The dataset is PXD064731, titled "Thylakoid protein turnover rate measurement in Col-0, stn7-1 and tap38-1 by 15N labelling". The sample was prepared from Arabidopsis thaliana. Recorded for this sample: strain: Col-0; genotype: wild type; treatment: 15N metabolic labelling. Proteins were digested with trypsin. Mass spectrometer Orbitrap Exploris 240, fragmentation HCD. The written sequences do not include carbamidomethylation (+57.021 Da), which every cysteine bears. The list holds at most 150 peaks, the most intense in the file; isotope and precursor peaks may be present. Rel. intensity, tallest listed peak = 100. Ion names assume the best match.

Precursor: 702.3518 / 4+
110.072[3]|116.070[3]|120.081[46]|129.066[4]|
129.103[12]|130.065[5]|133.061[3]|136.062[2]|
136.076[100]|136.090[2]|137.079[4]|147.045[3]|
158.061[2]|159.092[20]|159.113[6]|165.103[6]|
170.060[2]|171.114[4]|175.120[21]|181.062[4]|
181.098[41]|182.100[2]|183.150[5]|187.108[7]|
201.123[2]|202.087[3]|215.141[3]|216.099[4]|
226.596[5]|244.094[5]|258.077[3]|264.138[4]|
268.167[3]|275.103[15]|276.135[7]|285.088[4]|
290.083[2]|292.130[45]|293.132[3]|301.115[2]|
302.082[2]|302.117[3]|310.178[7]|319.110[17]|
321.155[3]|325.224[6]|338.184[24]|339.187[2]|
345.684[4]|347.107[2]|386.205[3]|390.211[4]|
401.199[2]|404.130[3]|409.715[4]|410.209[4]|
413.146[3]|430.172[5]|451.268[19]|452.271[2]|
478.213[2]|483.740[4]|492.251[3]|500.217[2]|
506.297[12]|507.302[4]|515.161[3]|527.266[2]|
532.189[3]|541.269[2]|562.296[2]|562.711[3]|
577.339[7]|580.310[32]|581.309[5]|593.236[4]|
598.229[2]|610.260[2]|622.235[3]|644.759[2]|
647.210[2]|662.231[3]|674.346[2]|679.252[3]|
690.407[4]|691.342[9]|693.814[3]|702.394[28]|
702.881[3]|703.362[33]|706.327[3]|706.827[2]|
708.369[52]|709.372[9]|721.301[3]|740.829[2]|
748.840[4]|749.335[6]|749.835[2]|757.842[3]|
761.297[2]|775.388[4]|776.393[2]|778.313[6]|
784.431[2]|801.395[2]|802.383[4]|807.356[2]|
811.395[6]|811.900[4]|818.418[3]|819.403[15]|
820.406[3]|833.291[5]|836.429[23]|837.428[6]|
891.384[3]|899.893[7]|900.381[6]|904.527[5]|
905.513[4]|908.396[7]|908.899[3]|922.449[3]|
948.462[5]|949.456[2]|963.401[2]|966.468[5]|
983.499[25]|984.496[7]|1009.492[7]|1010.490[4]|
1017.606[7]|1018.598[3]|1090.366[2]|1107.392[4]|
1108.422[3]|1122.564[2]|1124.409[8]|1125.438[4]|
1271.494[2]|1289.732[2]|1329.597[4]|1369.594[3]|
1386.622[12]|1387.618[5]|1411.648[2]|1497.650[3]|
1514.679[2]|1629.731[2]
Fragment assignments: 175.120 -> y1, 390.211 -> y4, 527.266 -> y5, 264.138 -> y5++, 674.346 -> y6, 775.388 -> y7, 922.449 -> y8, 1009.492 -> y9, 1122.564 -> y10, 1411.648 -> y12, 706.327 -> y12++, 811.395 -> y14++, 541.269 -> y14+++, 187.108 -> b2, 802.383 -> y14-H2O++, 268.167 -> b3-H2O, 580.310 -> b6-H2O, 159.113 -> a2, 216.099 -> SAG internal, 338.184 -> HSI internal, 500.217 -> PICE internal, 110.072 -> Imm-H, 120.081 -> Imm-F, 136.076 -> Imm-Y, 137.079 -> Imm-Y isotope, 339.187 -> HSI internal isotope, 581.309 -> b6-H2O isotope, 706.827 -> y12++ isotope, 776.393 -> y7 isotope, 811.900 -> y14++ isotope, 1010.490 -> y9 isotope
Assignment: VSVTNPYSHSIPICEISFTFHSAGR
Conf.: 0.90
Molecular formula: C125H188N34O38S
Monoisotopic mass: 2805.3544 Da
Explained intensity: 30%
Bond coverage: 11 of 24
Stretches of unproven order: V1-S2, V3-I11, P12-I13, C14-E15, S22-G24
Probably co-isolated: LGSQLDVLAPVKY (2+, m/z 701.91): 171.114 -> b2, 310.178 -> y2, 386.205 -> b4, 506.297 -> y4, 577.339 -> y5, 1017.606 -> y9